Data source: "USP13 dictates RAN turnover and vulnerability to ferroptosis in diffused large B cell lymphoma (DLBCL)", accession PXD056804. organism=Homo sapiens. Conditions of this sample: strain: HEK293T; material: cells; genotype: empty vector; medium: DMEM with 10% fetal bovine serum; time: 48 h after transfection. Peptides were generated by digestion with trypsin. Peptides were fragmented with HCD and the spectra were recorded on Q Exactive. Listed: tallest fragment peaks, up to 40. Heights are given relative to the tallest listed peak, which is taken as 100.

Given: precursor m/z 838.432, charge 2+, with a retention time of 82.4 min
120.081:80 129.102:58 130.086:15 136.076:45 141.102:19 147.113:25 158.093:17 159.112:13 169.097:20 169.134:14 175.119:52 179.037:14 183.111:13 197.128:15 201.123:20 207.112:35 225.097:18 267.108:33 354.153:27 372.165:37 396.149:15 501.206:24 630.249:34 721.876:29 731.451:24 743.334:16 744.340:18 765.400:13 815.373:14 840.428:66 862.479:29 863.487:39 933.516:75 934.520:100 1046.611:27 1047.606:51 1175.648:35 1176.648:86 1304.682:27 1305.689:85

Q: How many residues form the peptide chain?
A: Residue count: 15.

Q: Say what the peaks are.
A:
mz,ion
175.119,y1+
862.479,y8+
933.516,y9+
1046.611,y10+
1175.648,y11+
1304.682,y12+
372.165,b3+
501.206,b4+
630.249,b5+
743.334,b6+
158.093,y1-NH3+
354.153,b3-H2O+
207.112,a2+
396.149,HEE internal
120.081,immonium F

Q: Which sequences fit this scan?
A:
- FSHEEIAMATVTALR [high, 99%]

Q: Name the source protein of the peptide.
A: Fructose-bisphosphate aldolase A (ALDOA, P04075), residues 244 to 258.

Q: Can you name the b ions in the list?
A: b3, b4, b5 and b6.

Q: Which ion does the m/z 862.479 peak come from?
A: m/z 862.479, ion y8+, the last 8 residues (MATVTALR), charge 1+.

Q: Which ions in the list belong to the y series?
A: y1, y8, y9, y10, y11 and y12.